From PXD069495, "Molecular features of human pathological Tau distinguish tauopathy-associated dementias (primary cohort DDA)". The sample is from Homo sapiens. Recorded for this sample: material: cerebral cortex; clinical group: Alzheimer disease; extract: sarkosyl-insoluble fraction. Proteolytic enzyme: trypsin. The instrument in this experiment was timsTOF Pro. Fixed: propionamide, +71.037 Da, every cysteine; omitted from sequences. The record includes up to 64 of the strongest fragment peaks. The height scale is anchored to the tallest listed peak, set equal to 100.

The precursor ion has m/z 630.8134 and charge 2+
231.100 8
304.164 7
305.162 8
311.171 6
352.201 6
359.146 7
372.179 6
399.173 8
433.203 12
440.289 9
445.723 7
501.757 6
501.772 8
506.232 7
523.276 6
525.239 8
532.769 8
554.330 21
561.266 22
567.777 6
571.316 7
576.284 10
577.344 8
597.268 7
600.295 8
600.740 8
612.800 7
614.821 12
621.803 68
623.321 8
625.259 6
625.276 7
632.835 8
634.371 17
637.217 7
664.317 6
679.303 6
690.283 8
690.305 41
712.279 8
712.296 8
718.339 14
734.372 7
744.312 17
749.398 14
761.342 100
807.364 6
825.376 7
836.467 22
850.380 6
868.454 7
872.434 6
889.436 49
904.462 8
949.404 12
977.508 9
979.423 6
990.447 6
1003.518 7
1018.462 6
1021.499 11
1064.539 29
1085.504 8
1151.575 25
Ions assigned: {"304.164": "y2", "433.203": "y3", "561.266": "y4", "690.305": "y5", "761.342": "y6", "889.436": "y7", "501.772": "y8^2", "372.179": "b3", "571.316": "b5", "744.312": "y6-NH3", "231.100": "a2", "621.803": "prec-H2O^2"}
Best candidate: EEIKAEQEER [99%]
Formula: C51H85N15O22 | Monoisotopic mass: 1259.5994 Da | Error: +10.2 ppm | Share of listed intensity explained: 42% | Bond coverage: 7 of 9 | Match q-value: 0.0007 | Taxon: Homo sapiens | Precursor neutral mass: 1259.612 Da | Termini: one end was not made by the enzyme | Residues the ladder does not order: E9-R10